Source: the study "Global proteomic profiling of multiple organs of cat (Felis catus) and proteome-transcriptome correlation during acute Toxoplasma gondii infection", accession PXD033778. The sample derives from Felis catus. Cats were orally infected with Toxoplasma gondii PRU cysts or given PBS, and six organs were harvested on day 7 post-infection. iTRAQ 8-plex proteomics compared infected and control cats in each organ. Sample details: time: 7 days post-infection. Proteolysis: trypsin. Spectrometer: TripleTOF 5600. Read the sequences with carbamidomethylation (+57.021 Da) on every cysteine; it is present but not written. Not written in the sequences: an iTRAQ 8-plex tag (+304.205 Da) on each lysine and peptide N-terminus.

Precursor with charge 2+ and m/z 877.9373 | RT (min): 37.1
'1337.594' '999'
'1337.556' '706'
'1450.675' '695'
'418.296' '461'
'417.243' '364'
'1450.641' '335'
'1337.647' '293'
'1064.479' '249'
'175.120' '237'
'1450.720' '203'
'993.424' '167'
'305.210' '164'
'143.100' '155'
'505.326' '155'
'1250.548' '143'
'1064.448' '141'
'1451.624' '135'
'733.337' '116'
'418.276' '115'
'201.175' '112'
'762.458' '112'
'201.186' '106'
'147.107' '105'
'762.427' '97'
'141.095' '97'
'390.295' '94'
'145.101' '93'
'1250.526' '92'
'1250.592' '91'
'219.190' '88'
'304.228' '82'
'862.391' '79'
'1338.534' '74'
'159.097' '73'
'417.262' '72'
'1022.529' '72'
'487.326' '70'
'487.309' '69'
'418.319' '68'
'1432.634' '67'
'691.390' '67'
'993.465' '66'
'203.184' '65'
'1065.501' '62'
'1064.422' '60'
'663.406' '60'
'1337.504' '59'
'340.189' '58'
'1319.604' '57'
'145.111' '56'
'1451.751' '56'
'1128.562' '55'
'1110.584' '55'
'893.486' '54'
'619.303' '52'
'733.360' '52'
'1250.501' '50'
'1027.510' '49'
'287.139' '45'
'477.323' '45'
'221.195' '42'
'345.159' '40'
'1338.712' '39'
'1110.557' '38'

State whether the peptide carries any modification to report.
No, none to report.

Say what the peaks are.
* 175.12 = y1 +R
* 417.24 = y3 +LE
* 619.30 = y5 +SD
* 733.34 = y6 +N
* 862.39 = y7 +E
* 993.42 = y8 +M
* 1064.48 = y9 +A
* 1250.55 = y10 +W
* 1337.59 = y11 +S
* 418.30 = b1 +I
* 505.33 = b2 +S
* 762.46 = b4 +WA
* 893.49 = b5 +M
* 1022.53 = b6 +E
* 287.14 = y2-NH3
* 487.33 = b2-H2O
* 390.30 = a1
* 663.41 = a3

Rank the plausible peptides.
1) ISWAMENSDLER (99%)